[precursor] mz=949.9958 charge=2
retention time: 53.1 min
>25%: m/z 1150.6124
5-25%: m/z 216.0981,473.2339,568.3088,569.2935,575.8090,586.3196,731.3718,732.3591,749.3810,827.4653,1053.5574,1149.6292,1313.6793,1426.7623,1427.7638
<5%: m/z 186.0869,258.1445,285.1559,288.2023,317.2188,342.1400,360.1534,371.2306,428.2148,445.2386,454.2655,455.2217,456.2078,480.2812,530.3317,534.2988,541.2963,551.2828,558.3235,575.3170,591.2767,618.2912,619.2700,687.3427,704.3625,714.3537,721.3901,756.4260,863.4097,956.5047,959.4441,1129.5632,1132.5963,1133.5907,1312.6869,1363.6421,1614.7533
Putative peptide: NTSGLLYPPEAPELQ[+0.9840]IR
Estimated confidence: 99%
Modified residues: deamidation on Q15 | Formula: C85H135N21O28 | Backbone bonds with an ion: 11 of 16 | Protein: Trafficking protein particle complex subunit 8 (TRAPPC8, Q9Y2L5) | Position in protein: 408-424
Matched peaks:
ion	m/z
b2	216.0981
internal SGL	258.1445
y2	288.2023
b4-H2O	342.1400
b4	360.1534
internal SGLL	371.2306
a5	445.2386
b5-H2O	455.2217
b5-NH3	456.2078
b5	473.2339
y4	530.3317
a6	558.3235
b6-H2O	568.3088
b6-NH3	569.2935
y10^2	575.8090
b6	586.3196
a7	721.3901
b7-H2O	731.3718
b7-NH3	732.3591
b7	749.3810
y6	756.4260
y7	827.4653
y8	956.5047
y9	1053.5574
y10-H2O	1132.5963
y10-NH3	1133.5907
y10	1150.6124
y11	1313.6793
y12	1426.7623
y12 13C	1427.7638

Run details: In terms of species, the sample is from Homo sapiens. The protease here was trypsin. Peptides were fragmented with HCD.